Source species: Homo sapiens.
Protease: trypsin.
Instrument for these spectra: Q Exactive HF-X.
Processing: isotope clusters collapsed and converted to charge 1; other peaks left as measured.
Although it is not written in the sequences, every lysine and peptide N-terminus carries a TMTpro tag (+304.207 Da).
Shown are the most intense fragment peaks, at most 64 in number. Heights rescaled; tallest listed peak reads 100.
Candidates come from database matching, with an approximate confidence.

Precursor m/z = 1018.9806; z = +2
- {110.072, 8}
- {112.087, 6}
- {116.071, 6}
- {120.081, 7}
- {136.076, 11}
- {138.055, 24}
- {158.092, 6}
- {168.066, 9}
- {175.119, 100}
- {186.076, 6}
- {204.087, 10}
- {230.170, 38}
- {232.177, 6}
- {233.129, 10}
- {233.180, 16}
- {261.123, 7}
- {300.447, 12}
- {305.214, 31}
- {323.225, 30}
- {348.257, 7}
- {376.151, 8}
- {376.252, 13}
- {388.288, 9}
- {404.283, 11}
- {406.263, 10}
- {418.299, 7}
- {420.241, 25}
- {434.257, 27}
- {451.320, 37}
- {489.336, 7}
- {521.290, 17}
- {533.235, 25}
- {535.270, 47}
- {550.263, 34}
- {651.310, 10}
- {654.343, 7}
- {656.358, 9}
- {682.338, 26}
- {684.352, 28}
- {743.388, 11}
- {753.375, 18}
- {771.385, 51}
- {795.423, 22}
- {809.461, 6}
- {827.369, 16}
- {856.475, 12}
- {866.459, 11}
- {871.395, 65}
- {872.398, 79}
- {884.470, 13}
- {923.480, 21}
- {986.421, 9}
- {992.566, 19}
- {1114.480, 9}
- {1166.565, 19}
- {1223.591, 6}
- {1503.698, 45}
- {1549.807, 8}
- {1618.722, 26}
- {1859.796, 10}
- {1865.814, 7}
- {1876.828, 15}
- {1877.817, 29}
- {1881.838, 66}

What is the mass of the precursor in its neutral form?
Result 2035.947 Da; calc: (m/z − 1.00728) × 2.

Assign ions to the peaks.
175.119 [y1 +R] | 550.263 [y4 +PYD] | 651.310 [y5 +T] | 871.395 [y7 +GY] | 986.421 [y8 +N(+0.98)] | 1114.480 [y9 +Q] | 420.241 [b1 +D] | 535.270 [b2 +D] | 682.338 [b3 +F] | 795.423 [b4 +L] | 923.480 [b5 +Q] | 1166.565 [b7 +QN(+0.98)] | 1223.591 [b8 +G] | 158.092 [y1-NH3] | 533.235 [y4-NH3] | 654.343 [a3] | 376.151 [internal PYD] | 112.087 [immonium R-NH3] | 120.081 [immonium F] | 136.076 [immonium Y] | 305.214 [cleaved tag]

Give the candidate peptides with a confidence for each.
DDFLQQN(+0.98)GYTPYDR - almost certain

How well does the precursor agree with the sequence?
By calculation the m/z is 1018.9797, which means an error of +0.9 ppm.